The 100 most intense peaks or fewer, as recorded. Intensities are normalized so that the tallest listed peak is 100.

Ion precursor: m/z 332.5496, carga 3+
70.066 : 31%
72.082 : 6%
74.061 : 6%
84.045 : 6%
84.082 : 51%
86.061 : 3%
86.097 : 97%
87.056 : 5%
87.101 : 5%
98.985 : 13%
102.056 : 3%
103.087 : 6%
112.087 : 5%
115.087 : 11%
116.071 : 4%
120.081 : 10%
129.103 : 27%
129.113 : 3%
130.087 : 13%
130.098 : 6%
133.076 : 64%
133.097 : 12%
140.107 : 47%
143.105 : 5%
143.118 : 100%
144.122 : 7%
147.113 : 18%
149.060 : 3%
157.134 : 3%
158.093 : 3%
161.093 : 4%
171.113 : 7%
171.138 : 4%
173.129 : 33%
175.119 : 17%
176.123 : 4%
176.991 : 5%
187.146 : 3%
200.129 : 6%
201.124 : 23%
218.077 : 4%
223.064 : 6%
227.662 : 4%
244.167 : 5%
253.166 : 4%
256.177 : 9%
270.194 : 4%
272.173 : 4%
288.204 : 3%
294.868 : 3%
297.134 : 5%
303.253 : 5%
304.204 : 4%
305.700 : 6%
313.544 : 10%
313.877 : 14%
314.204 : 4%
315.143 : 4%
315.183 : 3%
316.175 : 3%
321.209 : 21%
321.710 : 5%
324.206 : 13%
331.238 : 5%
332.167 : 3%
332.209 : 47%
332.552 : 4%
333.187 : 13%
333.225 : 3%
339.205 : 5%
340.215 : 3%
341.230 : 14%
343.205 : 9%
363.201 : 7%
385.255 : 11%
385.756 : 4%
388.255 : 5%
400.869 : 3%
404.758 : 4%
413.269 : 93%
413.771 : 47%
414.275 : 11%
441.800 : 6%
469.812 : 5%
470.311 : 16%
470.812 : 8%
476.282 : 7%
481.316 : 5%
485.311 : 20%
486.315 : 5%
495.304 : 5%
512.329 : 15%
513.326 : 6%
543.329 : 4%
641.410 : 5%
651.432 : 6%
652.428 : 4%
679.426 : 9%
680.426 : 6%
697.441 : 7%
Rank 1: GLK(prop)RPGK(prop)K
Estimated confidence: 90%
Molecular formula: C45H82N14O11; Precursor mass error: -1.8 ppm; Explained intensity: 50%; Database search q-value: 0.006; Protein match: Probable rRNA-processing protein EBP2 (EBNA1BP2, Q99848); Location: 280-287; Species: Homo sapiens
Ion assignments: 70.066 immonium P, 74.061 y1++, 84.082 immonium K-NH3, 86.097 immonium L/I, 87.101 immonium L/I iso1, 112.087 immonium R-NH3, 129.103 y1-H2O, 129.113 immonium R, 130.087 y1-NH3, 143.118 a2, 144.122 a2 iso1, 147.113 y1, 171.113 b2, 313.544 y7+++, 321.209 y5++, 321.710 y5++ iso1, 324.206 b6-H2O++, 332.552 prec+++, 339.205 internal PGK(prop), 388.255 y3, 404.758 y6-NH3++, 413.269 y6++, 413.771 y6++ iso1, 414.275 y6++ iso2, 469.812 y7++, 485.311 y4, 486.315 y4 iso1, 495.304 internal K(prop)RPG, 641.410 y5

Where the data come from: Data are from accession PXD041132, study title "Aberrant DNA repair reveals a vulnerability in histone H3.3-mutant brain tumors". Taxonomy: Homo sapiens. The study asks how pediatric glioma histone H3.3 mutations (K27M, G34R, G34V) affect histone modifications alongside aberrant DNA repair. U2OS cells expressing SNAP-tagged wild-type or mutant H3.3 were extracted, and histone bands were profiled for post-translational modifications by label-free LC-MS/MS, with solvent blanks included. Experimental condition: strain: U2OS; material: cells (histone gel bands from total extract). enzyme=trypsin. Fragmentation by HCD; spectra measured on Q Exactive HF.